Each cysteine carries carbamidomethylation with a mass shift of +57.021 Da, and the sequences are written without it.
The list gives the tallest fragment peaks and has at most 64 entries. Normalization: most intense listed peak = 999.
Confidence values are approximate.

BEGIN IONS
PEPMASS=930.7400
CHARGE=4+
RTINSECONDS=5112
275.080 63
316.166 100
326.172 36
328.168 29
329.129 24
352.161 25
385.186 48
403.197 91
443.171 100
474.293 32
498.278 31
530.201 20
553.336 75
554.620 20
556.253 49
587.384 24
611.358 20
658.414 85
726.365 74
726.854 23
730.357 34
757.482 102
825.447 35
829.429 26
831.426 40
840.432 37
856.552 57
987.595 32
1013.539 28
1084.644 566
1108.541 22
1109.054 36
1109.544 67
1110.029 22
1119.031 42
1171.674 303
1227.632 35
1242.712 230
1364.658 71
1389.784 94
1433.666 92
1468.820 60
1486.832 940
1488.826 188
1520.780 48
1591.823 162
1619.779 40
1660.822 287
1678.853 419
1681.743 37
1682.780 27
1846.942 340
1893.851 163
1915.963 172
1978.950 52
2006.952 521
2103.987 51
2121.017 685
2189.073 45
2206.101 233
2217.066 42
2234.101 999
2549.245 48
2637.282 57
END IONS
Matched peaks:
474.293,y4
658.414,y6
757.482,y7
856.552,y8
987.595,y9
1084.644,y10
1171.674,y11
1242.712,y12
1389.784,y13
1486.832,y14
553.336,b5
1520.780,b13
1591.823,b14
1678.853,b15
1846.942,b17
2121.017,b19
2234.101,b20
2549.245,b23
1468.820,y14-H2O
2103.987,b19-NH3
2217.066,b20-NH3
1108.541,b20-H2O^2
2206.101,a20
275.080,int(CN)
316.166,int(PFA)
326.172,int(PID)
328.168,int(PMV)
329.129,int(PAC)
403.197,int(PFAS)
443.171,int(PACN)
556.253,int(PACNL)
611.358,int(PMVVAL)
What it could be:
#1 KVPIDHRPETSPYASPACNLPFASPMVVALDVLK: 99%
PTMs: only the fixed ones
Chemical formula: C168H267N43O48S2
Precursor mass error: +2.5 ppm
Explained intensity: 72%
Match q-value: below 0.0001
Organism: Sordaria macrospora

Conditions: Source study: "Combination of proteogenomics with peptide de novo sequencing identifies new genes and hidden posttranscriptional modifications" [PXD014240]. The sample is from Sordaria macrospora. The sample: strain: R19027 (wild type); genotype: wild type; genome: PRJNA391581; material: mycelium; time: 7 days; medium: BMM liquid medium; method: trypsin digestion, pH 8. Proteolysis was carried out with trypsin.